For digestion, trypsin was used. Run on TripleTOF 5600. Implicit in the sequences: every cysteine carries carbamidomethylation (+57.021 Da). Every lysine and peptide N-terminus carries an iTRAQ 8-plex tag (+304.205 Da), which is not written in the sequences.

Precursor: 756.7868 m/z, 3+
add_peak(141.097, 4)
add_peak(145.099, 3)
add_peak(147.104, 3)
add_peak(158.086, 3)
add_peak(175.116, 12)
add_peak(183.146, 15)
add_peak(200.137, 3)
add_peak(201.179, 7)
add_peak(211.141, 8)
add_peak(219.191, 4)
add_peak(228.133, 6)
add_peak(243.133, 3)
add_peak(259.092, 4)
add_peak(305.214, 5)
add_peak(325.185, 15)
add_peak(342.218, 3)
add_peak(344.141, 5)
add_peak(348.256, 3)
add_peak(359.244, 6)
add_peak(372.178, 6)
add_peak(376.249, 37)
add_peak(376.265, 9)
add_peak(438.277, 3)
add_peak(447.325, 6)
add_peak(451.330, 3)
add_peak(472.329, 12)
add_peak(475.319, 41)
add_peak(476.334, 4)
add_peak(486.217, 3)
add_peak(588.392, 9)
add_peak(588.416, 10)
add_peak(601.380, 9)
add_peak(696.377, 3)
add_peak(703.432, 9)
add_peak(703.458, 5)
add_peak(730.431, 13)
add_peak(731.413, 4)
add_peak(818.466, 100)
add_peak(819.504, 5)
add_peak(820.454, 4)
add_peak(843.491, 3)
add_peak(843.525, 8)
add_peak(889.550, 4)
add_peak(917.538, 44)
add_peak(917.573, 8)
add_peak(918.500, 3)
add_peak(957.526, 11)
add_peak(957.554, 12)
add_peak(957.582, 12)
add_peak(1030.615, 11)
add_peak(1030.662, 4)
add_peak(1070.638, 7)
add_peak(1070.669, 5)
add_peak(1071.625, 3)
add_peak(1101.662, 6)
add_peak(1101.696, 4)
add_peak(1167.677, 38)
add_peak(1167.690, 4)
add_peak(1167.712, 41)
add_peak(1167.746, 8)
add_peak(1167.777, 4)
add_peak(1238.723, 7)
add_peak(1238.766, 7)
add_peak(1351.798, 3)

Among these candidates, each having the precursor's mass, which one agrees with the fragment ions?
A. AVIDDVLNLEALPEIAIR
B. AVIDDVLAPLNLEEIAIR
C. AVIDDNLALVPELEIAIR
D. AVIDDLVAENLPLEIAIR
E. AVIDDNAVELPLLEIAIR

The answer is B.

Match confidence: almost certain, 99%
Peaks accounted for: 818.47 -> b5; 917.54 -> b6; 475.32 -> b2; 1167.68 -> y10; 376.25 -> b1; 472.33 -> y4; 175.12 -> y1; 957.53 -> y8; 1030.62 -> b7; 588.39 -> b3; 703.43 -> b4; 1238.72 -> y11; 1070.64 -> y9; 1101.66 -> b8; 228.13 -> internal LN; 372.18 -> internal LEE; 359.24 -> y3; 447.33 -> a2; 305.21 -> whole tag; 259.09 -> internal EE; 1351.80 -> y12; 348.26 -> a1; 342.22 -> y3-17; 243.13 -> internal LE; 843.49 -> y7